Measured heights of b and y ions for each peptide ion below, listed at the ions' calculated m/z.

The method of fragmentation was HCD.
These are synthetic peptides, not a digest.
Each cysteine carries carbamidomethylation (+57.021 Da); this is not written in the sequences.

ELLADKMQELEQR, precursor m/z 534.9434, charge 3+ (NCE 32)
175.119	9	y1
243.134	23	b2
273.156	1	y4 2+
303.178	31	y2
432.220	27	y3
531.274	33	y8 2+
545.304	29	y4
588.788	48	y9 2+
624.306	100	y10 2+
674.347	36	y5
680.848	66	y11 2+
737.390	3	y12 2+
801.417	1	b7
802.405	44	y6
933.446	54	y7
1058.519	2	b9
1061.541	3	y8
1176.568	4	y9

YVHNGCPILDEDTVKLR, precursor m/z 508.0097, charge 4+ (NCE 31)
175.119	8	y1
286.135	7	b5 2+
288.203	9	y2
308.711	7	y5 2+
366.150	7	b6 2+
366.224	7	y6 2+
400.198	11	b3
414.677	8	b7 2+
416.298	16	y3
430.745	22	y7 2+
433.582	19	y11 3+
488.259	47	y8 2+
514.241	5	b4
515.366	12	y4
544.801	100	y9 2+
571.262	10	b5
601.343	15	y10 2+
616.414	21	y5
649.869	27	y11 2+
731.293	43	b6
731.441	20	y6
860.484	22	y7
941.430	3	b8
975.511	32	y8
1088.595	23	y9
1201.679	1	y10

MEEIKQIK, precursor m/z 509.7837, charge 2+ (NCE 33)
147.113	89	y1
260.197	16	y2
261.090	98	b2
315.221	4	y5 2+
316.160	2	b5 2+
379.742	13	y6 2+
380.189	1	b6 2+
388.255	29	y3
390.133	55	b3
444.263	45	y7 2+
503.217	11	b4
516.350	60	y4
629.434	47	y5
758.477	100	y6
759.371	11	b6
887.520	63	y7

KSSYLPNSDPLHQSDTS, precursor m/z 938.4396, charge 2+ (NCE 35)
207.098	7	y2
216.134	27	b2
303.166	12	b3
466.230	21	b4
537.215	16	y5
545.264	8	b10 2+
579.314	78	b5
670.336	10	b12 2+
674.274	95	y6
734.365	15	b13 2+
787.358	6	y7
790.409	5	b7
835.394	5	b15 2+
877.441	5	b8
884.411	100	y8
992.468	45	b9
999.438	5	y9
1086.470	5	y10
1200.513	8	y11
1202.605	22	b11
1297.566	64	y12
1339.664	11	b12
1410.650	6	y13

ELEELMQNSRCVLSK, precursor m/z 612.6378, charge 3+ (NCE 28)
147.113	7	y1
234.145	12	y2
243.134	12	b2
347.229	6	y3
372.177	4	b3
425.234	3	y7 2+
482.256	34	y8 2+
501.219	1	b4
546.285	41	y9 2+
606.328	2	y5
611.805	100	y10 2+
668.347	82	y11 2+
732.869	72	y12 2+
797.390	82	y13 2+
853.932	7	y14 2+
963.504	3	y8
1091.563	2	y9
1222.603	1	y10

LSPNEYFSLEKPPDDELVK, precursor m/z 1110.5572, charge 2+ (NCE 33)
147.113	7	y1
201.123	2	b2
246.181	9	y2
359.265	4	y3
488.308	9	y4
541.262	5	b5
603.335	10	y5
685.364	2	y12 2+
704.325	2	b6
718.362	3	y6
815.415	11	y7
840.430	3	y14 2+
851.393	5	b7
912.467	100	y8
938.425	4	b8
1010.499	17	y17 2+
1040.562	17	y9
1051.510	2	b9
1054.015	2	y18 2+
1169.605	8	y10
1282.689	9	y11
1369.721	19	y12
1516.789	14	y13
1679.853	5	y14